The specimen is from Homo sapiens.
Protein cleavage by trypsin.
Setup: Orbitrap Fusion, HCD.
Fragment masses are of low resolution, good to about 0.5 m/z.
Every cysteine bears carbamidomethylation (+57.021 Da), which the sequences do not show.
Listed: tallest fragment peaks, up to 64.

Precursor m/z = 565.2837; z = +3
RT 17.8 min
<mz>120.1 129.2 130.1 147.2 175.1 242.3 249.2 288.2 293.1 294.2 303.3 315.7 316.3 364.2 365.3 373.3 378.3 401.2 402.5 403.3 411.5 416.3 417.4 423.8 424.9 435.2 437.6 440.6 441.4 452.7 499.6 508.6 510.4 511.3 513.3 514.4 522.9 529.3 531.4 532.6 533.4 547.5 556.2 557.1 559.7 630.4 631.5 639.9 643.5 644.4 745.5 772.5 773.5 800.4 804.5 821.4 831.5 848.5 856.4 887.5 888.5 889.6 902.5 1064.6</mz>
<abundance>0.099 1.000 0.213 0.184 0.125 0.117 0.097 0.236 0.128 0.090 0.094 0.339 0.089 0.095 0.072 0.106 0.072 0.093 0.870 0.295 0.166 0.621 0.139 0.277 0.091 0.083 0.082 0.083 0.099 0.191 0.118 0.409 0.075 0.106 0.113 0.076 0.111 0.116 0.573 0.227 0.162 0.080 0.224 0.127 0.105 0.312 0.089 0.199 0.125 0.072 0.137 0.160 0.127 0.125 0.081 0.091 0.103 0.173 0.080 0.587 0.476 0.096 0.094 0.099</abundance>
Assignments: y1-H2O or b2²⁺ at 129.2; y1 at 147.2; y2 at 303.3; y3 at 402.5; y3 13C at 403.3; y10³⁺ at 437.6; b8²⁺ at 508.6; y12³⁺ at 522.9; y4 at 531.4; y4 13C at 532.6; prec-H2O³⁺ at 559.7; y7-H2O at 902.5
Assignment: KQQM(ox)LENQM(ox)EVRK (99%)
Calculated mass: 1692.8287 Da
Mass error: +0.3 ppm
Matched intensity: 33%
Observed mass: 1692.829 Da
Order taken from the database: M4-Q8